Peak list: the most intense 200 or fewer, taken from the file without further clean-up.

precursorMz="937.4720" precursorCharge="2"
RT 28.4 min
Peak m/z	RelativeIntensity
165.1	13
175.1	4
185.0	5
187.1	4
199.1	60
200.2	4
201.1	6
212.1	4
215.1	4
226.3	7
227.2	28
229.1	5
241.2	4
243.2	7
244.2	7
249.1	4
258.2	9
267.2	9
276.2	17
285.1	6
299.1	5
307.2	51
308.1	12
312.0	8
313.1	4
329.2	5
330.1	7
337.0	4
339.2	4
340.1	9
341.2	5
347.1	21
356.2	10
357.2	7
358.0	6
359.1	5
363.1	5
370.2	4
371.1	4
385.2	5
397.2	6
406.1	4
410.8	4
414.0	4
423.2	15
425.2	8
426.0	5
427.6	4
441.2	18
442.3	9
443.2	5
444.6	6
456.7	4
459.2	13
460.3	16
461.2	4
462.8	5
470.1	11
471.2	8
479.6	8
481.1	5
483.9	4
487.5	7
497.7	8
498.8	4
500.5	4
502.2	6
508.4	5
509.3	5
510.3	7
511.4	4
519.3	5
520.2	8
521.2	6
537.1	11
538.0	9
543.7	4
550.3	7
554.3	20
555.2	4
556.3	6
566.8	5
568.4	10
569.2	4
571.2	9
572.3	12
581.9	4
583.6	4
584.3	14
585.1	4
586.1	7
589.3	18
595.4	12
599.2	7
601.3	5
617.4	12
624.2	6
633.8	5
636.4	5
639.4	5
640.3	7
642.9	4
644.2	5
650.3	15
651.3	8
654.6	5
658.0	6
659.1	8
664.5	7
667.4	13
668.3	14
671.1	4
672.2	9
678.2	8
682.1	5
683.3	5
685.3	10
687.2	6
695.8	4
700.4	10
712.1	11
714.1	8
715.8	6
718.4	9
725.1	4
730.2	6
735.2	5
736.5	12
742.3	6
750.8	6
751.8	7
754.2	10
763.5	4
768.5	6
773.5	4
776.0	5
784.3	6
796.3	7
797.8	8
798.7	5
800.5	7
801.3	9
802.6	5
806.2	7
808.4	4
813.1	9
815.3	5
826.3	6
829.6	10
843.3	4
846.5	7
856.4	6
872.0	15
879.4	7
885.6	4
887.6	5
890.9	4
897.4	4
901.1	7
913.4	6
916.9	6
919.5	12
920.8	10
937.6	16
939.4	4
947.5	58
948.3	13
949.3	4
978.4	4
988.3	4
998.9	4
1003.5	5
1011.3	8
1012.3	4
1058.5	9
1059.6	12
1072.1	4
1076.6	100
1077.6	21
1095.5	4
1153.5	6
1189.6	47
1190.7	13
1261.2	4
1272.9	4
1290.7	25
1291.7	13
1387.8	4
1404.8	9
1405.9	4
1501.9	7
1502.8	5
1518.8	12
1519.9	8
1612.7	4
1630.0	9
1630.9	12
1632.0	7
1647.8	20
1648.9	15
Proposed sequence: IIENNTIETQEELAEK (99%)
Chemical formula: C79H132N20O32; Calculated monoisotopic mass: 1872.9317 Da; Error: -1.2 ppm; Explained intensity: 38%; Backbone bonds with an ion: 13 of 15; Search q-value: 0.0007; Protein's organism: Ruminiclostridium cellulolyticum; Neutral mass: 1872.929 Da
Fragment matches: 199.1 (a2) | 227.2 (b2) | 258.2 (y2-H2O) | 276.2 (y2) | 329.2 (y3-H2O) | 347.1 (y3) | 356.2 (b3) | 460.3 (y4) | 461.2 (y4 M+1) | 556.3 (a5) | 572.3 (y5-NH3) | 584.3 (b5) | 585.1 (b5 M+1) | 589.3 (y5) | 595.4 (y10++) | 667.4 (b6-H2O) | 668.3 (b6-NH3) | 685.3 (b6) | 700.4 (y6-H2O) | 718.4 (y6) | 846.5 (y7) | 947.5 (y8) | 948.3 (y8 M+1) | 1058.5 (y9-H2O) | 1059.6 (y9-NH3) | 1076.6 (y9) | 1077.6 (y9 M+1) | 1189.6 (y10) | 1190.7 (y10 M+1) | 1290.7 (y11) | 1291.7 (y11 M+1) | 1404.8 (y12) | 1405.9 (y12 M+1) | 1518.8 (y13) | 1519.9 (y13 M+1) | 1647.8 (y14) | 1648.9 (y14 M+1)

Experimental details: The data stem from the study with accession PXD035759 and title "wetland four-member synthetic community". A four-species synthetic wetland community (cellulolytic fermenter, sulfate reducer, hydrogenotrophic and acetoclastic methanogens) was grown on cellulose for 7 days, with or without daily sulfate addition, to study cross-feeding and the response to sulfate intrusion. The sample: organism: Ruminiclostridium cellulolyticum + Desulfovibrio vulgaris + Methanospirillum hungatei + Methanosaeta concilii; strain: H10 + Hildenborough + JF-1 + GP6; material: cells (quad-culture cell pellet); medium: modified VM medium with 10 g/L cellulose. Proteins were cut into peptides with trypsin. The fragmentation method was HCD, and the measurements were made on LTQ Orbitrap Elite. Fragment m/z values are accurate only to about 0.5.